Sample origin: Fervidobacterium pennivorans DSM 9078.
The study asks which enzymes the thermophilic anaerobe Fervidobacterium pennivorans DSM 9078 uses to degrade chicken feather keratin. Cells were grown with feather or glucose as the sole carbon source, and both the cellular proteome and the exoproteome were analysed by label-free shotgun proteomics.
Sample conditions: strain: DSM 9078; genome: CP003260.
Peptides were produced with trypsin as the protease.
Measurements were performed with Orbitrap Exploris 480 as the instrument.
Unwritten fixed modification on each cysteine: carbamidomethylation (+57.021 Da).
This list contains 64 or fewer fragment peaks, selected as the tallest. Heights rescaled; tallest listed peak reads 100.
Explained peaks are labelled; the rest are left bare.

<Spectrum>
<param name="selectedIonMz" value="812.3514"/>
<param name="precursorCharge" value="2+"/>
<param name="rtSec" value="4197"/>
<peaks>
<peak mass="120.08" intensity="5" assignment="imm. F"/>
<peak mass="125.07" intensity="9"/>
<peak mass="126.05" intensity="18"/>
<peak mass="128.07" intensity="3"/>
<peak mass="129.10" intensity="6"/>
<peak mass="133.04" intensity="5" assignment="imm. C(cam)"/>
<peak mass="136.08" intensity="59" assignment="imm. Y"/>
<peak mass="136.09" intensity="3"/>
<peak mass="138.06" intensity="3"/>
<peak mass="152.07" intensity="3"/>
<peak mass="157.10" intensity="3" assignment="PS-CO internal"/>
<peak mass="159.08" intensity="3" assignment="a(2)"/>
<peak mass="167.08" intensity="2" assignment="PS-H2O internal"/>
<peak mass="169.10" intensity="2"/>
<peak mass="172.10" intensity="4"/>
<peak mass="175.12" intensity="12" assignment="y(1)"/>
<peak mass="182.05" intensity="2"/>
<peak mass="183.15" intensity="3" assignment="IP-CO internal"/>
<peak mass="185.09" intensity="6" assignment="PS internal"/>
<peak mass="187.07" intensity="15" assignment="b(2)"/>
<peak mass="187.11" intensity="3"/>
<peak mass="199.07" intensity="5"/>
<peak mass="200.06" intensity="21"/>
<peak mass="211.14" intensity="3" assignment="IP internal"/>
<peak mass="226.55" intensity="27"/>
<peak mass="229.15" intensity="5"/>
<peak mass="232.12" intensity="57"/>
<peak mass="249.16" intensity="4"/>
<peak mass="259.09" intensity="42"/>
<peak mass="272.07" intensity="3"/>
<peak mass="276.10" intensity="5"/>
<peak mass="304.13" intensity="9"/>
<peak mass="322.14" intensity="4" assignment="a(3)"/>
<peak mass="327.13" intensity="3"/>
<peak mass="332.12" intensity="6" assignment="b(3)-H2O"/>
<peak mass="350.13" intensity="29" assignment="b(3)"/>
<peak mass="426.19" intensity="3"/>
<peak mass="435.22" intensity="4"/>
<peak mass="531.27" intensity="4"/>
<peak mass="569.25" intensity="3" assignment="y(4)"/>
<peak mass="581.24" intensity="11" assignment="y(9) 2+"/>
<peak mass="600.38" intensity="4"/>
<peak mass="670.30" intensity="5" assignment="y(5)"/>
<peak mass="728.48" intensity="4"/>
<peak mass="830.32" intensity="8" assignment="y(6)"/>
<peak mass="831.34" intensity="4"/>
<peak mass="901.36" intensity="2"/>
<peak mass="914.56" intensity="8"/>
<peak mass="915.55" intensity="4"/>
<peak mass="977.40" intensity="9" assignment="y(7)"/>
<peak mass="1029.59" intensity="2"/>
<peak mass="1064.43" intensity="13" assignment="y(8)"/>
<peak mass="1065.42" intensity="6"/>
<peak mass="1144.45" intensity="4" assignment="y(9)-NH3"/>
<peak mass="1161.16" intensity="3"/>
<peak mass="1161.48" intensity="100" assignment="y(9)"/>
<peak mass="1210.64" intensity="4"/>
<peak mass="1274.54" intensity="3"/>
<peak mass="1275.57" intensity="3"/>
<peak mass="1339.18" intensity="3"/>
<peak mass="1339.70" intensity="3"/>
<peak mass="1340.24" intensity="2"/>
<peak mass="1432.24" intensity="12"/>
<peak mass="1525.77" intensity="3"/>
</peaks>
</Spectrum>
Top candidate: EGYIPSFCTACYR
Confidence: almost certain, 99%
Calculated mass: 1622.6857 Da
Mass error: +1.5 ppm
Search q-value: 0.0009
Order taken from the database: E1-G2, A10-Y12